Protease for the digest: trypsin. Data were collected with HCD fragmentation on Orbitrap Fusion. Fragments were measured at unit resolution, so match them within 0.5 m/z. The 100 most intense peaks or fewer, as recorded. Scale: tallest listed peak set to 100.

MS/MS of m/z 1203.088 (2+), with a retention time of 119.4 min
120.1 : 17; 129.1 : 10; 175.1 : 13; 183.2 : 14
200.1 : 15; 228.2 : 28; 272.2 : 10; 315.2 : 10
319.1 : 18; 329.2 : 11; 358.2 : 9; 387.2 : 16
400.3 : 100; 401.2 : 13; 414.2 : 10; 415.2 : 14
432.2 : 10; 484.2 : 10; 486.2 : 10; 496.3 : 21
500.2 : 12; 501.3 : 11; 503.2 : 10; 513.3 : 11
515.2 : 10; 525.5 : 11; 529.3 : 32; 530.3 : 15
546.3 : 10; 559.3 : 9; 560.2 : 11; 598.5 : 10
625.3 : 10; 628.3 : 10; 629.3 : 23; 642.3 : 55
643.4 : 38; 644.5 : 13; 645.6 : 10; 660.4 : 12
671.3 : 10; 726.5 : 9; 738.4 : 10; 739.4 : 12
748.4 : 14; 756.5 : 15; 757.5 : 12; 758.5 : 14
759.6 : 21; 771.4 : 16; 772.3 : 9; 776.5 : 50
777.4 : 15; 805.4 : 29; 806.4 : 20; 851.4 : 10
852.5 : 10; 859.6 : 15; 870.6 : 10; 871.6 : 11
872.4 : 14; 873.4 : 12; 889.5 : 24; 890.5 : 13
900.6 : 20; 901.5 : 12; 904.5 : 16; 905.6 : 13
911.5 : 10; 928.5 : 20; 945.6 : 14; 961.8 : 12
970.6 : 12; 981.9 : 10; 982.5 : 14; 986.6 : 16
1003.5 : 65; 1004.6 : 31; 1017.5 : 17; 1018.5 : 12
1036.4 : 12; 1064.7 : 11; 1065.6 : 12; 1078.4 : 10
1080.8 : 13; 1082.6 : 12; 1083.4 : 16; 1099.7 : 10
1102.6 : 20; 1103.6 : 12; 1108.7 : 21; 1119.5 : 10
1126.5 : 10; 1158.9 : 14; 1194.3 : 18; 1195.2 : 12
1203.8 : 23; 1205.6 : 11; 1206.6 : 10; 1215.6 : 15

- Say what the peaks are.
  y3 400.3, y8 1003.5, b6-NH3 642.3, y6 776.5, b5-NH3 529.3, b2 228.2, y7 889.5, y5 629.3, y9 1102.6, b8-NH3 900.6, precursor-H2O 2+ 1194.3, imm(F) 120.1, b9-H2O or y8-NH3 986.6, b7-NH3 771.4, b5-NH3 13C 530.3, y6 13C 777.4, a2 200.1, b4-NH3 415.2, y3 13C 401.2, y1 175.1, y7 13C 890.5, y9 13C 1103.6, b8-NH3 13C 901.5, y4 515.2, b5 546.3, b4 432.2, b4-H2O 414.2, b7-NH3 13C 772.3

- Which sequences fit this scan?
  {"QVGFNLEESGELVNLFNDPQR": "very high"}

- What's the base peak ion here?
  The peak at m/z 400.3 comes from y3, that is, the last 3 residues (PQR), charge 1+.

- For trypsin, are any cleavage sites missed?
  It has none.

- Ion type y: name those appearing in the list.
  y1, y3, y4, y5, y6, y7, y8 and y9.

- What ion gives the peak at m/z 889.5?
  m/z 889.5 represents y7, namely the last 7 residues (LFNDPQR), charge 1+.